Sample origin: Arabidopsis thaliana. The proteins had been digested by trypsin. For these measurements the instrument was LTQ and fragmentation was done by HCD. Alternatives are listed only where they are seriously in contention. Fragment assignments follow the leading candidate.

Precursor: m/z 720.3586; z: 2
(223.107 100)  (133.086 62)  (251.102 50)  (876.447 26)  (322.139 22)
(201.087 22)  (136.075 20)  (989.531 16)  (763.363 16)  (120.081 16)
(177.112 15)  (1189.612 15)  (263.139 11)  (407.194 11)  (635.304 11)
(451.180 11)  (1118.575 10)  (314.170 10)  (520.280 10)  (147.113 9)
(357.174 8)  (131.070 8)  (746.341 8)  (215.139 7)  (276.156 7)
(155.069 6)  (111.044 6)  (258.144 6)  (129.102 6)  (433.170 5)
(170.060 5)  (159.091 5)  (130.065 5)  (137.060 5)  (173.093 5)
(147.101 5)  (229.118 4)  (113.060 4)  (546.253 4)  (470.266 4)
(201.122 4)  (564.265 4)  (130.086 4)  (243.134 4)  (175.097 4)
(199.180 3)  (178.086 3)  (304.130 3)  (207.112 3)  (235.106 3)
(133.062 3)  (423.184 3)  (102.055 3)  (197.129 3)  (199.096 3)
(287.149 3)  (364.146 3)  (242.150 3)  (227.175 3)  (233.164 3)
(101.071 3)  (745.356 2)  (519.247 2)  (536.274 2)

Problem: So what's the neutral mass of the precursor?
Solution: 1438.703 Da; that is (m/z − 1.00728) times 2.

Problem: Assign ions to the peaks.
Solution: 147.113: y1 +K, 276.156: y2 +E, 407.194: y3 +M, 520.280: y4 +L, 635.304: y5 +D, 763.363: y6 +Q, 876.447: y7 +L, 989.531: y8 +L, 1118.575: y9 +E, 1189.612: y10 +A, 251.102: b2 +SY, 322.139: b3 +A, 451.180: b4 +E, 564.265: b5 +L, 129.102: y1-H2O, 130.086: y1-NH3, 258.144: y2-H2O, 745.356: y6-H2O, 746.341: y6-NH3, 304.130: b3-H2O, 433.170: b4-H2O, 546.253: b5-H2O, 223.107: a2, 423.184: a4, 536.274: a5, 173.093: internal AE-CO, 199.180: internal LL-CO, 201.087: internal AE, 201.122: internal DL-CO, 207.112: internal YA-CO, 215.139: internal EL-CO, 227.175: internal LL, 229.118: internal DL, 235.106: internal YA, 242.150: internal LQ, 243.134: internal EL, 314.170: internal AEL, 357.174: internal LQD, 101.071: imm Q, 102.055: imm E, 136.075: imm Y

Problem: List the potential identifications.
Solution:
#1 SYAELLQDLMEK (0.99)